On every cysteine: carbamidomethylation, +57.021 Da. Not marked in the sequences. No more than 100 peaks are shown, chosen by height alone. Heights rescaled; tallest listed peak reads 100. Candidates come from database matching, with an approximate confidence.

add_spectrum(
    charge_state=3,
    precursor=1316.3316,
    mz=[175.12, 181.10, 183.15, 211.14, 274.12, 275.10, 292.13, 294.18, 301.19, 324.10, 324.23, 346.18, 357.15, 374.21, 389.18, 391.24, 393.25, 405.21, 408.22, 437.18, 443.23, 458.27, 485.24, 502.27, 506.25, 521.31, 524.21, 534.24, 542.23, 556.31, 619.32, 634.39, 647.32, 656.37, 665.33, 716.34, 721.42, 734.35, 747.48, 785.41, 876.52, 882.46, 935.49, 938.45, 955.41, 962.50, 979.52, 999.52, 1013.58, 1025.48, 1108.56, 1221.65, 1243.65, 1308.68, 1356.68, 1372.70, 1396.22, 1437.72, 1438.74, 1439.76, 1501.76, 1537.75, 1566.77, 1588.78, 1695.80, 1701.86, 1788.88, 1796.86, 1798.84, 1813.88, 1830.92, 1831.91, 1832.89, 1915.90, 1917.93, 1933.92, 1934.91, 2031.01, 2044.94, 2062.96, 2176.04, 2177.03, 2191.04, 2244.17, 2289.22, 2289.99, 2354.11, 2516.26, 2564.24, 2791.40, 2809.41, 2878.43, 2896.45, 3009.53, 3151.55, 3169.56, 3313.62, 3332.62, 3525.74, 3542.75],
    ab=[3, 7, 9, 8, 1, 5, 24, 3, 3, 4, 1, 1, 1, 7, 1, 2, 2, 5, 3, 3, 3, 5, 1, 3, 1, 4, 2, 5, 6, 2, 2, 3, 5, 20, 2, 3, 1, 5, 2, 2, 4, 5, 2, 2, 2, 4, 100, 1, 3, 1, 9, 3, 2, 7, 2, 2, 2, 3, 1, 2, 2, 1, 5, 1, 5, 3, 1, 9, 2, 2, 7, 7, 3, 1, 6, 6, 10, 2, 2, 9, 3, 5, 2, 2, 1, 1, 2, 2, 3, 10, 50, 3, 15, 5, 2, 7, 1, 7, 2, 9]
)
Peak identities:
175.12 y1
183.15 internal LP-CO
211.14 internal LP
274.12 internal CL
275.10 b2-NH3
292.13 b2
294.18 internal PPV
324.10 internal YC
324.23 internal LPI
374.21 internal PIY
405.21 b3
408.22 internal PPVN
437.18 internal IYC
458.27 y4
485.24 b4-NH3
502.27 b4
521.31 internal PPVNL
524.21 internal YCLS
534.24 internal PIYC
634.39 internal PPVNLL
647.32 internal PIYCL
656.37 y6
734.35 internal PIYCLS
785.41 y7
882.46 y8
938.45 b7
962.50 y9-NH3
979.52 y9
1108.56 y10
1221.65 y11
1308.68 y12
1356.68 y24++
1396.22 y25-H2O++
1437.72 y13
1566.77 y14
1695.80 y15
1796.86 y16
1915.90 y17-H2O
1933.92 y17
2044.94 y18-H2O
2062.96 y18
2176.04 y19
2177.03 y19 isotope
2516.26 y22
2791.40 y25-H2O
2809.41 y25
2878.43 y26-H2O
2896.45 y26
3009.53 y27
3151.55 y28-H2O
3169.56 y28
3332.62 y29
3525.74 y31-NH3
3542.75 y31
Candidate sequences: {"YQLPIYCLSPPVNLLLEHTEEESLEPPEPTPSVR": "99%"}
Modified residues: only the fixed ones | Molecular formula: C178H276N42O57S | Theoretical neutral mass: 3945.9710 Da | Error: +0.5 ppm | Backbone bonds with an ion: 26 of 33 | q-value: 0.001 | From protein: Ubiquitin domain containing 1 (Ubtd1, G3GZX3) | Residues the ladder does not order: Y1-Q2, P11-V12, N13-L15, P29-T30, P31-V33

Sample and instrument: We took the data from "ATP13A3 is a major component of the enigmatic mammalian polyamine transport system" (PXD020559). Taxon: Cricetulus griseus. For digestion, trypsin was used. The instrument was Q Exactive HF. These are deconvoluted peaks, so an ion of higher charge, the precursor included, can appear at its 1+ m/z.